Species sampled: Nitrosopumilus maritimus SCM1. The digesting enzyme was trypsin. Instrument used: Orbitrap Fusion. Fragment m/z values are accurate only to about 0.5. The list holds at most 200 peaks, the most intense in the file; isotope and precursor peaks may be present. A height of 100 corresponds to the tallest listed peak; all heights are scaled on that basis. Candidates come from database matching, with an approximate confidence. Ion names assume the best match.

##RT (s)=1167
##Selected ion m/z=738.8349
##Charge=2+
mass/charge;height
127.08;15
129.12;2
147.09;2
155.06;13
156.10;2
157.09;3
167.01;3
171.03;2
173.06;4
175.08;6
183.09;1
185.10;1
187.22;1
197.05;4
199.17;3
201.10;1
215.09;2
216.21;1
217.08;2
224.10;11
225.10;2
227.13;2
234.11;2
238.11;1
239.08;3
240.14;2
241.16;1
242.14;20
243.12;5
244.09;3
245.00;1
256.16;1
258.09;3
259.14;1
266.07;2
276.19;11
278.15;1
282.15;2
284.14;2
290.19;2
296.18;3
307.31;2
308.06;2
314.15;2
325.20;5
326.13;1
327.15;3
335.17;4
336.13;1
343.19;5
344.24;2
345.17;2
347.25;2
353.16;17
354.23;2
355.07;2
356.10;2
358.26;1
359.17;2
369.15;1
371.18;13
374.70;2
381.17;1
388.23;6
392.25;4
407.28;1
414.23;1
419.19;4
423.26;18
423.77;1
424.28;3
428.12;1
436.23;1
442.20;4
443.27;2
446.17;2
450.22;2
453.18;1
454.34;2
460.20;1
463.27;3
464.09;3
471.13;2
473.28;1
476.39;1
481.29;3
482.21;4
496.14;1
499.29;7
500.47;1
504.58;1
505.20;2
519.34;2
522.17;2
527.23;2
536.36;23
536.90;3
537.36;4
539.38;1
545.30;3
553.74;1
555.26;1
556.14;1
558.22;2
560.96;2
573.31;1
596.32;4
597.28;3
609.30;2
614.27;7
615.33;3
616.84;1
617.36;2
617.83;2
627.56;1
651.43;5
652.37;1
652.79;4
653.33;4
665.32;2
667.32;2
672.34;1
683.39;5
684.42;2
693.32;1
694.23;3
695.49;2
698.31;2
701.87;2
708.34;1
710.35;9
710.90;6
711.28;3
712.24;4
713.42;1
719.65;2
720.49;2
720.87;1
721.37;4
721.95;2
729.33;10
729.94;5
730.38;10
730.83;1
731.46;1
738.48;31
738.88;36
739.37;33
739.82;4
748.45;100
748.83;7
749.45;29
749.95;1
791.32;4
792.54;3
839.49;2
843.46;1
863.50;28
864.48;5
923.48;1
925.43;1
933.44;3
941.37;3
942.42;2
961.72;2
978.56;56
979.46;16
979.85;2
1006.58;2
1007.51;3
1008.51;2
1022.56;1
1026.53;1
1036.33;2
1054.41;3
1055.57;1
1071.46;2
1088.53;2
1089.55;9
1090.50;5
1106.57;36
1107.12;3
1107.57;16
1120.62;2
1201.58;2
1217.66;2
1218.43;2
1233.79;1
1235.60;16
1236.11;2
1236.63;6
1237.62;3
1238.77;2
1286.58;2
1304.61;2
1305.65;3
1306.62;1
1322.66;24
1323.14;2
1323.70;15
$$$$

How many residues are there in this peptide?
Residue count: 13.

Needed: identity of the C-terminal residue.
Arginine, written R.

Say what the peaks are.
* 127.08 = a2+
* 155.06 = b2+
* 175.08 = y1+
* 224.10 = b3-H2O+
* 242.14 = b3+
* 276.19 = y2+
* 343.19 = a4+
* 353.16 = b4-H2O+
* 354.23 = b4-H2O+ M+1
* 371.18 = b4+
* 423.26 = y3+
* 481.29 = b5-H2O+
* 482.21 = b5-NH3+
* 499.29 = b5+
* 500.47 = b5+ M+1
* 536.36 = y4+
* 596.32 = b6-H2O+
* 614.27 = b6+
* 615.33 = b6+ M+1
* 651.43 = y5+
* 652.37 = y5+ M+1
* 710.35 = y12++
* 712.24 = b7-NH3+
* 713.42 = b7-NH3+ M+1
* 729.33 = b7+
* 748.45 = y6+
* 863.50 = y7+
* 864.48 = y7+ M+1
* 941.37 = b9+
* 942.42 = b9+ M+1
* 978.56 = y8+
* 979.46 = y8+ M+1
* 1054.41 = b10+
* 1055.57 = b10+ M+1
* 1088.53 = y9-H2O+
* 1089.55 = y9-NH3+
* 1090.50 = y9-NH3+ M+1
* 1106.57 = y9+
* 1201.58 = b11+
* 1235.60 = y10+
* 1305.65 = y11-NH3+
* 1306.62 = y11-NH3+ M+1
* 1322.66 = y11+

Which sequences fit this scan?
GPSEQDDPDLFTR, probability 99%

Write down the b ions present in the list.
b2, b3, b4, b5, b6, b7, b9, b10 and b11.

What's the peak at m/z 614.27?
m/z: 614.27 | Ion: b6+ | Description: the first 6 residues (GPSEQD), charge 1+

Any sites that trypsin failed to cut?
None were missed.